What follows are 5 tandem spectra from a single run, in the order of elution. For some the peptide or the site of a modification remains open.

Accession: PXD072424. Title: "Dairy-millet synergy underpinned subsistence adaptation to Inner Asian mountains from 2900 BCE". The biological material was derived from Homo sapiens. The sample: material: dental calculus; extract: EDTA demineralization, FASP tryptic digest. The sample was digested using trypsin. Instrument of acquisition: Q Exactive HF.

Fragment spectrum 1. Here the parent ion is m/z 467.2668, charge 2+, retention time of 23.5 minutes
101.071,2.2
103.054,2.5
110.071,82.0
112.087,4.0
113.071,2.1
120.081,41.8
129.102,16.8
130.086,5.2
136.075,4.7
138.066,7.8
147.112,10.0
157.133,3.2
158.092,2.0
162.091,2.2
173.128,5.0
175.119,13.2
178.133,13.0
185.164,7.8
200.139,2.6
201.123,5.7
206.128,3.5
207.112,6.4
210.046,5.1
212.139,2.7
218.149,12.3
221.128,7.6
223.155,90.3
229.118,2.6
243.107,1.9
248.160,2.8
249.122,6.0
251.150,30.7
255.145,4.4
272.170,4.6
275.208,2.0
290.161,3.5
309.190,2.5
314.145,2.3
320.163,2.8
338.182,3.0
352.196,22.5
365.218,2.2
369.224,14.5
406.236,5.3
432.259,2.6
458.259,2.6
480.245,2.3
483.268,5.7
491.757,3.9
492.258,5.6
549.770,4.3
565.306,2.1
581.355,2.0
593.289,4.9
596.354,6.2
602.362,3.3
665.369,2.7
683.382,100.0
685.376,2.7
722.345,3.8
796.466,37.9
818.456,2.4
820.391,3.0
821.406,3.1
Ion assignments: y1 +R 175.12, y2 +P 272.17, y3 +P 369.22, y4 +N 483.27, y5 +L 596.35, y6 +S 683.38, y7 +I 796.47, b2 +HI 251.15, b3 +S 338.18, b5 +LN 565.31, y1-NH3 158.09, y2-NH3 255.15, y3-NH3 352.20, y6-H2O 665.37, a2 223.16, precursor-H2O++ 458.26, int. IS-CO 173.13, int. IS 201.12, Imm-H 110.07, Imm-R-NH3 112.09
Best match: HISLNPPR
Match probability: 99%
Not ruled out: n/a
Mass error: -0.2 ppm
Bonds covered: 7 of 7

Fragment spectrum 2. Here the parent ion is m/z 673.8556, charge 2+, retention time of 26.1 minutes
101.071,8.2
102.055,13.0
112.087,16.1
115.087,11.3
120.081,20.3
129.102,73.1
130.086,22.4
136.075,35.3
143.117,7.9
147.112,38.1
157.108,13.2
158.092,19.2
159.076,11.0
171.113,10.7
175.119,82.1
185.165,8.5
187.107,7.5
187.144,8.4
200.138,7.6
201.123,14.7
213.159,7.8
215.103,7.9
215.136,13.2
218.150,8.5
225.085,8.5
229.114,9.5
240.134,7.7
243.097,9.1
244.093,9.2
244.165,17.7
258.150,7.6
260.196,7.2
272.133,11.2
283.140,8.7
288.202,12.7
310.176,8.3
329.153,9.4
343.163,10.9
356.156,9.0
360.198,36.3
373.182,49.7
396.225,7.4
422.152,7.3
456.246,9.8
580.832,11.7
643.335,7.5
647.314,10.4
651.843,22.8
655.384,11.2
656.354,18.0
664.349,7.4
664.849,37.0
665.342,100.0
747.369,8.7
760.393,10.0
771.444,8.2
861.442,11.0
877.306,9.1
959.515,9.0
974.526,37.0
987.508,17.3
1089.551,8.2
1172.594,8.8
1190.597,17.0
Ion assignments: y1 +R 175.12, y6 647.31, y7 +L 760.39, y8 +T 861.44, y10 +LD 1089.55, y1-H2O 157.11, y1-NH3 158.09, b2-NH3 240.13, precursor-H2O++ 664.35, precursor-NH3++ 664.85, Imm-Q 101.07, Imm-R-NH3 112.09
Best match: KQLDTLGN[+0.9840]DKGR selected as M+1
Match probability: 40%
Not ruled out: VGTDLLEEEITK - 15%; KQ[+0.9840]LDTLGN[+0.9840]DKGR - 10%

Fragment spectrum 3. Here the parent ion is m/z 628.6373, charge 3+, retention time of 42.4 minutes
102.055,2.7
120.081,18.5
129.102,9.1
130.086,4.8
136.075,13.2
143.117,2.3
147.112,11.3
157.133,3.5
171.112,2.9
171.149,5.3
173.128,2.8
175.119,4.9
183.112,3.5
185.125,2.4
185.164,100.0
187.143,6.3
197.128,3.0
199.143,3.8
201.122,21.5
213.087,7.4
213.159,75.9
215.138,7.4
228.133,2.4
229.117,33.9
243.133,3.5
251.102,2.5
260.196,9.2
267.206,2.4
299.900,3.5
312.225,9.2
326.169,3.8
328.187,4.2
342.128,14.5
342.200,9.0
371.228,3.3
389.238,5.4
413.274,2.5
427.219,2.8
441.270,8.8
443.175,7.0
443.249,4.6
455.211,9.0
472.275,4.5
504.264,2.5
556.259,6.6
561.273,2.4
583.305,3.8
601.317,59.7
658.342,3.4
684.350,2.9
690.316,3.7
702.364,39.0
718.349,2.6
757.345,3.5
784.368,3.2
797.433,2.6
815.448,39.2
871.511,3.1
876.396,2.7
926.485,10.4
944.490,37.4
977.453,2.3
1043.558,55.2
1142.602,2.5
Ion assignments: no ion series assigned
Best match: not identified

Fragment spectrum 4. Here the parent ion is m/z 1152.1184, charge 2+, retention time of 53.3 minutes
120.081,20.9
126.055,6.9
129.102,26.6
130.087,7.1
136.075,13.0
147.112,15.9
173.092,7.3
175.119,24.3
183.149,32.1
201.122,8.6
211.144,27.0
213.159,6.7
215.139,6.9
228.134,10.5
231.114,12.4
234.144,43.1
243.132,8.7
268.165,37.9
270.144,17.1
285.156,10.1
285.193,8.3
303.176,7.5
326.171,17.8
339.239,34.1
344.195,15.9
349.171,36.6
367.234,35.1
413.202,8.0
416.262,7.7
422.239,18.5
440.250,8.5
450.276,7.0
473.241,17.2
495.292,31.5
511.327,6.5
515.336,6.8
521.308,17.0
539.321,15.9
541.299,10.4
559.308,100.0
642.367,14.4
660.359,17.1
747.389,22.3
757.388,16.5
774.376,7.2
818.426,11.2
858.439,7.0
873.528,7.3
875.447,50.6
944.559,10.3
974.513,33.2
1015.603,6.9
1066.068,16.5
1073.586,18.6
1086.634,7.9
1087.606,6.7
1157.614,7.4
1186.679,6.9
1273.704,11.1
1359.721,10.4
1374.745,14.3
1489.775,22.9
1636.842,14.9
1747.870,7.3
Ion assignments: y1 +K 147.11, y2 +S 234.14, y25++ 1066.07, b3 +GIP 268.17, b5 +GP 422.24, b6 +V 521.31, y1-H2O 129.10, y1-NH3 130.09, y4-H2O 344.20, y19-NH3++ 818.43
Best match: GIPGPVGAAGATGARGLVGEPGPAGSK selected as M+2
Match probability: 40%
Not ruled out: n/a

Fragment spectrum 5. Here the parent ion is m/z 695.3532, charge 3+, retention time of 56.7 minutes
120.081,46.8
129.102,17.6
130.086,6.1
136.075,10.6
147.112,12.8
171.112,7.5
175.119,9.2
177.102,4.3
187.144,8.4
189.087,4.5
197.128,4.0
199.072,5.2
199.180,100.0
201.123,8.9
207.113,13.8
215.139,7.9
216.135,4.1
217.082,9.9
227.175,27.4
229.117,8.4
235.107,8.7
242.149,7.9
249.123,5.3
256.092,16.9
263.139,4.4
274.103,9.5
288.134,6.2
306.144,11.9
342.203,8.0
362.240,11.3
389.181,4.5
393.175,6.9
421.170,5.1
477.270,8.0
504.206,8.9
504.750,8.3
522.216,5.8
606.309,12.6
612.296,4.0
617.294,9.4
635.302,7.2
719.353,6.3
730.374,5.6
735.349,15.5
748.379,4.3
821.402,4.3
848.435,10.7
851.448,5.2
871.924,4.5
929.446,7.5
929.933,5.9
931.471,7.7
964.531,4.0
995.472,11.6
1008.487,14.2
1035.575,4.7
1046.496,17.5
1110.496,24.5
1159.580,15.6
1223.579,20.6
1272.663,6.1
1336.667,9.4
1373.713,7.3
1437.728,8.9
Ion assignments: y1 +R 175.12, b2 +TW 288.13, b7 848.44, b8 +C[+57.0215] 1008.49, b8++ 504.75, b12 1336.67, y13-NH3 1373.71, Imm-F 120.08
Best match: TWIFSGRC[+57.0215]GLTGRPGFGGR selected as M+2
Match probability: 30%
Not ruled out: n/a